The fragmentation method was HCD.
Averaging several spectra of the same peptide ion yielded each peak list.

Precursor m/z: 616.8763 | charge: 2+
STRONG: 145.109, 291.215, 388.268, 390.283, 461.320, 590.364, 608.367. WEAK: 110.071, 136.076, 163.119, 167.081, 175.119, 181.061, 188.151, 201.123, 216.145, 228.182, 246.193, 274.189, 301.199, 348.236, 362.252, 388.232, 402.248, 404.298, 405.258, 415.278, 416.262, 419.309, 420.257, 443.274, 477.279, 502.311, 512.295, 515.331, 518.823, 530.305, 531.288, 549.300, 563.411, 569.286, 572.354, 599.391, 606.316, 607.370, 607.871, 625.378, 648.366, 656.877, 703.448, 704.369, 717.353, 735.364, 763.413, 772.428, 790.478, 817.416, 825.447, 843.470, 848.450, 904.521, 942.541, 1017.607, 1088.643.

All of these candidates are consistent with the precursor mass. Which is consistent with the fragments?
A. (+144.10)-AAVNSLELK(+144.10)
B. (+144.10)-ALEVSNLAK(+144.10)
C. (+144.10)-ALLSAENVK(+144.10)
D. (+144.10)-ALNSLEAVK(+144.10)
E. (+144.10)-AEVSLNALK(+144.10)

D ((+144.10)-ALNSLEAVK(+144.10)).

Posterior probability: 99%
Annotation: 145.109 is cleaved tag | 188.151 is a_1 | 201.123 is internal SL | 216.145 is b_1 | 274.189 is y_1-NH3 | 291.215 is y_1 | 390.283 is y_2 | 415.278 is a_3 | 443.274 is b_3 | 461.320 is y_3 | 502.311 is a_4 | 512.295 is b_4-H2O | 530.305 is b_4 | 572.354 is y_4-H2O | 590.364 is y_4 | 607.871 is p-H2O++ | 608.367 is p-NH3++ | 625.378 is b_5-H2O | 703.448 is y_5 | 772.428 is b_6 | 790.478 is y_6 | 843.470 is b_7 | 904.521 is y_7 | 942.541 is b_8 | 1017.607 is y_8